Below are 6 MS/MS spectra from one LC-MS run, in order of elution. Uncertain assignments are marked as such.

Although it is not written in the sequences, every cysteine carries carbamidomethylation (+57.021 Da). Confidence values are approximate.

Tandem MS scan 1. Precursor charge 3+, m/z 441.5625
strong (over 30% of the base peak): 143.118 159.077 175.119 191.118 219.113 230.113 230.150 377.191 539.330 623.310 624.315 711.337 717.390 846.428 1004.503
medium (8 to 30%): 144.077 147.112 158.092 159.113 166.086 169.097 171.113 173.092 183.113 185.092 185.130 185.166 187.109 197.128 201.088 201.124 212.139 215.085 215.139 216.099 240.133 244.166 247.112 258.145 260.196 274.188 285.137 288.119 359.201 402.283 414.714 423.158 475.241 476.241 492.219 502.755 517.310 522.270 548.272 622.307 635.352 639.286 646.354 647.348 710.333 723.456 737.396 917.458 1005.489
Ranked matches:
1. FAVSAEAEDKVR selected as M+1 | confident, 99%
Monoisotopic mass: 1320.6674 Da
Fragment annotation: a2 at 191.118 | y1 at 175.119 | y6 at 717.390 | b2 at 219.113 | y9 at 1004.503 | y7 at 846.428 | y5 at 646.354 | int AVS at 258.145 | y4 at 517.310 | y3 at 402.283 | int AVS-H2O at 240.133 | y9²⁺ at 502.755 | y6²⁺ at 359.201 | int SAE at 288.119 | y1-NH3 at 158.092 | y2 at 274.188 | y7-H2O²⁺ at 414.714

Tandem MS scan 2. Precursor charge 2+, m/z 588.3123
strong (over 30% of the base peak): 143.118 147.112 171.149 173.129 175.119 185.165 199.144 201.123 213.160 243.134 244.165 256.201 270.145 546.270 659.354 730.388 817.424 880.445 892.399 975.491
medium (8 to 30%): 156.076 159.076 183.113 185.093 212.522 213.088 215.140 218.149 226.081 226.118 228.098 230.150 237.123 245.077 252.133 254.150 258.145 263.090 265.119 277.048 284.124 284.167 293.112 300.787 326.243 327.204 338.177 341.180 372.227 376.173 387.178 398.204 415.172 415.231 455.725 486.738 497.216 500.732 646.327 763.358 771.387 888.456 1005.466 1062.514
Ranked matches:
1. LSSASAIMGNPK | probable, 90%
Monoisotopic mass: 1174.6016 Da | Precursor mass error: +7.2 ppm | Termini: one end was not made by the enzyme
Fragment annotation: y1 at 147.112 | y8 at 817.424 | y10 at 975.491 | a2 at 173.129 | y5 at 546.270 | b2 at 201.123 | y2 at 244.165 | y6 at 659.354 | b3-H2O at 270.145 | y7 at 730.388 | y4 at 415.231 | y11 at 1062.514 | y9 at 888.456 | b2-H2O at 183.113 | y4-NH3 at 398.204 | b4-H2O at 341.180

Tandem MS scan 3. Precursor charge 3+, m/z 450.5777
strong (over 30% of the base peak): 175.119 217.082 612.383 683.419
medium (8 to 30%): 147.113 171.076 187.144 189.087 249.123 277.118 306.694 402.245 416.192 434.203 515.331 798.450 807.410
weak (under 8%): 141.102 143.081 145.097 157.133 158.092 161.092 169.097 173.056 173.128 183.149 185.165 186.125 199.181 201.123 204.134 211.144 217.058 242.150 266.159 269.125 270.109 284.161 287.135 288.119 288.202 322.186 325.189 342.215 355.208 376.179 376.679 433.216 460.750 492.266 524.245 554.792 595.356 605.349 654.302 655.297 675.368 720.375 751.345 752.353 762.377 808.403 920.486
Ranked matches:
1. GALSTLSDLHAHK | probable, 90%
Monoisotopic mass: 1348.7099 Da | Precursor mass error: +1.0 ppm | Termini: one end was not made by the enzyme
Fragment annotation: y7 at 807.410 | y1 at 147.113 | y8 at 920.486 | y6 at 720.375 | y2-H2O at 266.159 | y10²⁺ at 554.792 | y4 at 492.266 | b3 at 242.150 | y8²⁺ at 460.750 | y3 at 355.208 | y5 at 605.349

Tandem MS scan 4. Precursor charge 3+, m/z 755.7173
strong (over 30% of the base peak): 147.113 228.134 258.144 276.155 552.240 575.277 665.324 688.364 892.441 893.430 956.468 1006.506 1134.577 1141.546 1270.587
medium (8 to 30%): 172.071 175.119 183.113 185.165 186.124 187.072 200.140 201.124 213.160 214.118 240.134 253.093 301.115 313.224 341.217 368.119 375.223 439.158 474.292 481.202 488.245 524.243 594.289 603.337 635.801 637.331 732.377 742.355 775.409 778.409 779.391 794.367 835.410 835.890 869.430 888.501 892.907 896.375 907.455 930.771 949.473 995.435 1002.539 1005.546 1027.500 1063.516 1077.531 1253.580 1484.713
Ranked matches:
1. VAGHPDVVINNAAGNFISPSER selected as M+1 | likely, 65%
2. VAGHPDVVINN[Deamidated]AAGNFISPSER | unlikely, 20%
Fragment annotation, taking the likeliest candidate: b3 at 228.134 | y9 at 1006.506 | y5 at 575.277 | y6 at 688.364 | b8 at 775.409 | y10 at 1077.531 | b9 at 888.501 | y4 at 488.245 | a3 at 200.140 | b10 at 1002.539 | y1 at 175.119 | y8 at 949.473

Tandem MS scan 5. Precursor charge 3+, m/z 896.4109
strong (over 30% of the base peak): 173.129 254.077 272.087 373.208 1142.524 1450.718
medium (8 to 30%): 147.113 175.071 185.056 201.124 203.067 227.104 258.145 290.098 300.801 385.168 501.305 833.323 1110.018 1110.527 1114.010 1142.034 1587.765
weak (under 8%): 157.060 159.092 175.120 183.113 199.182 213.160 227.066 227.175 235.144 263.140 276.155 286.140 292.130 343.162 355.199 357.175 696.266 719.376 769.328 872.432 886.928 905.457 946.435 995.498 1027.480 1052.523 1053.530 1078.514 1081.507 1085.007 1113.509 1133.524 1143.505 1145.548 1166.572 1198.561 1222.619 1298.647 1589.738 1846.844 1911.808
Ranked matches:
1. DSSLGGDYM[Oxidation]GVHPMGLFWSMKPEK selected as M+2 | confident, 99%
Monoisotopic mass: 2684.2073 Da
Fragment annotation: b3-H2O at 272.087 | y3 at 373.208 | int SL-CO at 173.129 | y12 at 1450.718 | b3 at 290.098 | y20²⁺ at 1142.034 | b2-H2O at 185.056 | y20-CH4SO²⁺ M+1 at 1110.527 | int SL at 201.124 | a2 at 175.071 | b2 at 203.067 | b4-H2O at 385.168 | y1 at 147.113 | y13 at 1587.765 | y4 at 501.305 | y19²⁺ M+1 at 1114.010 | y20-CH4SO²⁺ at 1110.018 | int PE at 227.104 | y2-H2O at 258.145 | y8 M+1 at 1053.530 | y7 at 905.457 | y6 at 719.376 | y21²⁺ at 1198.561 | int LGGD at 343.162 | y17²⁺ at 1027.480 | y3-H2O at 355.199 | y20-NH3²⁺ at 1133.524 | y2 at 276.155 | y19²⁺ at 1113.509 | imm. W at 159.092 | y18²⁺ at 1085.007 | y8 at 1052.523 | y21-CH4SO²⁺ at 1166.572 | y10 at 1222.619 | y19-CH4SO²⁺ at 1081.507 | y15²⁺ at 872.432 | int SL-H2O at 183.113

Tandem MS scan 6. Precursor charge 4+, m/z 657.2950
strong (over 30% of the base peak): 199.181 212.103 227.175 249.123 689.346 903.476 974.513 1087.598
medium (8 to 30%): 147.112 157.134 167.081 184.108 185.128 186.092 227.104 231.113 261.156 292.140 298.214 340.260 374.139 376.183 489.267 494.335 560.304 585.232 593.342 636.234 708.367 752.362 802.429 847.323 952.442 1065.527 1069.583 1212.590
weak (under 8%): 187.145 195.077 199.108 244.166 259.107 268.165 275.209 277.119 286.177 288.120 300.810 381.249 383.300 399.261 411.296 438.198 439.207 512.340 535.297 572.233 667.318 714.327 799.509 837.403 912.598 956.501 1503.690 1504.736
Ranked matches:
1. EFPNPEM[Oxidation]FDPGHFLDEN[Deamidated]GNFKK | likely, 80%
Fragment annotation: a2 at 249.123 | y13²⁺ at 752.362 | y5 at 593.342 | y6 at 708.367 | y10 at 1212.590 | y9 at 1065.527 | y8 at 952.442 | y1 at 147.112 | b2 at 277.119 | y7 at 837.403 | b2-H2O at 259.107 | y2 at 275.209

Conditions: Source species: Rattus norvegicus. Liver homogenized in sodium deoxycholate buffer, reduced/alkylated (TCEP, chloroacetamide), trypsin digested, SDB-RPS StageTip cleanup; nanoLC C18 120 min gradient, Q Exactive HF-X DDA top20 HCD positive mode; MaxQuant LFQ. The sample: strain: Sprague-Dawley; material: liver; treatment: none (standard diet alone); dose: 0 mg/kg body weight; medium: standard diet; time: 12 weeks. The proteins were cleaved with trypsin. The fragmentation method was HCD.